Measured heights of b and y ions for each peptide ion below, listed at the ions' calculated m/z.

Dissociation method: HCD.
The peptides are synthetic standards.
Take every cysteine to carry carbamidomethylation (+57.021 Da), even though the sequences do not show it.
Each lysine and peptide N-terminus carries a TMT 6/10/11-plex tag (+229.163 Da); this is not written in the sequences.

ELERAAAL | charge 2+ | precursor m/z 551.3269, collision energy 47
1) 132.102 48 y1
2) 203.139 33 y2
3) 274.176 2 y3
4) 359.213 100 b1
5) 379.224 57 b4²⁺
6) 414.742 10 b5²⁺
7) 450.261 9 b6²⁺
8) 472.297 100 b2
9) 485.780 3 b7²⁺
10) 501.314 27 y5
11) 601.339 72 b3
12) 630.357 28 y6
13) 743.441 25 y7

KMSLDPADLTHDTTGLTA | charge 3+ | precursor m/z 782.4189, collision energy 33
1) 191.103 6 y2
2) 403.254 2 b3²⁺
3) 459.796 4 b4²⁺
4) 517.309 100 b5²⁺
5) 601.354 4 b7²⁺
6) 658.868 36 b8²⁺
7) 715.410 15 b9²⁺
8) 765.934 26 b10²⁺
9) 834.463 2 b11²⁺
10) 891.977 6 b12²⁺
11) 942.500 2 b13²⁺
12) 1021.535 2 b15²⁺
13) 1033.612 9 b5
14) 1312.638 2 y13

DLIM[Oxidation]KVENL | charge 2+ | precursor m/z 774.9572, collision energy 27
1) 345.197 33 b1
2) 587.867 33 b6²⁺
3) 652.388 100 b7²⁺
4) 709.410 67 b8²⁺
5) 718.401 67 b4

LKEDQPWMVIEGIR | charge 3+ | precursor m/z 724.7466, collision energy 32
1) 175.119 9 y1
2) 343.254 3 b1
3) 345.224 13 y3
4) 350.760 2 b2²⁺
5) 415.281 5 b3²⁺
6) 472.794 100 b4²⁺
7) 474.267 3 y4
8) 536.824 31 b5²⁺
9) 550.800 4 y9²⁺
10) 585.350 9 b6²⁺
11) 587.351 6 y5
12) 678.390 16 b7²⁺
13) 686.420 8 y6
14) 743.910 17 b8²⁺
15) 793.444 18 b9²⁺
16) 817.460 11 y7
17) 849.986 6 b10²⁺
18) 914.508 7 b11²⁺
19) 915.493 5 y13²⁺
20) 943.018 6 b12²⁺
21) 944.582 4 b4
22) 999.560 4 b13²⁺
23) 1003.539 5 y8
24) 1072.640 5 b5
25) 1100.592 16 y9
26) 1228.651 21 y10
27) 1343.678 2 y11

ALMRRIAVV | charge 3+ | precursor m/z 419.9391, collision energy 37
1) 118.086 100 y1
2) 217.155 32 y2
3) 301.207 77 b1
4) 351.220 32 b4²⁺
5) 357.243 14 y6²⁺
6) 414.291 95 b2
7) 429.271 55 b5²⁺
8) 479.305 27 y8²⁺
9) 485.813 18 b6²⁺
10) 521.331 23 b7²⁺
11) 545.332 23 b3
12) 557.377 27 y5
13) 701.433 9 b4

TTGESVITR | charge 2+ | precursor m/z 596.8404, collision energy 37
1) 175.119 100 y1
2) 276.167 15 y2
3) 331.218 31 b1
4) 389.251 10 y3
5) 432.266 12 b2
6) 488.319 6 y4
7) 489.287 10 b3
8) 575.351 52 y5
9) 618.330 40 b4
10) 704.394 5 y6
11) 705.362 76 b5
12) 761.415 18 y7
13) 804.430 76 b6
14) 862.463 31 y8
15) 917.514 25 b7
16) 1018.562 16 b8

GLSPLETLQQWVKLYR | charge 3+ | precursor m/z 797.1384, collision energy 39
1) 175.119 61 y1
2) 287.192 29 b1
3) 338.182 23 y2
4) 400.276 51 b2
5) 404.766 6 y4²⁺
6) 451.266 21 y3
7) 454.300 5 y5²⁺
8) 487.308 100 b3
9) 547.340 14 y6²⁺
10) 611.369 17 y7²⁺
11) 675.398 16 y8²⁺
12) 697.445 56 b5
13) 731.940 14 y9²⁺
14) 782.464 39 y10²⁺
15) 808.524 25 y4
16) 826.487 69 b6
17) 846.985 9 y11²⁺
18) 903.527 5 y12²⁺
19) 907.593 26 y5
20) 927.535 46 b7
21) 952.054 32 y13²⁺
22) 970.074 13 b13²⁺
23) 995.570 26 y14²⁺
24) 1026.617 6 b14²⁺
25) 1040.619 20 b8
26) 1052.112 4 y15²⁺
27) 1093.672 29 y6
28) 1108.148 20 b15²⁺
29) 1168.677 10 b9
30) 1221.731 27 y7
31) 1296.736 6 b10
32) 1349.789 22 y8
33) 1462.873 6 y9
34) 1563.921 4 y10

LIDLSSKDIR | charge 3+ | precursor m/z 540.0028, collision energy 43
1) 175.119 27 y1
2) 288.203 100 y2
3) 343.254 15 b1
4) 456.338 6 b2
5) 524.322 8 y7²⁺
6) 571.365 26 b3
7) 581.835 1 y8²⁺
8) 608.389 2 b7²⁺
9) 638.377 2 y9²⁺
10) 665.903 26 b8²⁺
11) 684.449 4 b4
12) 722.445 2 b9²⁺
13) 771.481 2 b5

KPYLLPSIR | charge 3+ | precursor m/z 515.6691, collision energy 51
1) 175.119 100 y1
2) 288.203 12 y2
3) 294.218 30 b1²⁺
4) 342.744 11 b2²⁺
5) 424.276 78 b3²⁺
6) 472.288 48 y4
7) 480.818 39 b4²⁺
8) 537.360 6 b5²⁺
9) 585.372 15 y5
10) 587.428 29 b1
11) 684.481 2 b2
12) 698.456 10 y6
13) 847.544 8 b3
14) 861.519 8 y7
15) 958.572 19 y8
16) 960.628 4 b4

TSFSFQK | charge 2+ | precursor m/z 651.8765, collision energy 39
1) 331.218 54 b1
2) 376.276 100 y1
3) 418.250 50 b2
4) 504.334 46 y2
5) 565.318 37 b3
6) 651.403 78 y3
7) 738.435 41 y4
8) 799.419 24 b5
9) 885.503 19 y5
10) 927.477 23 b6
11) 972.535 30 y6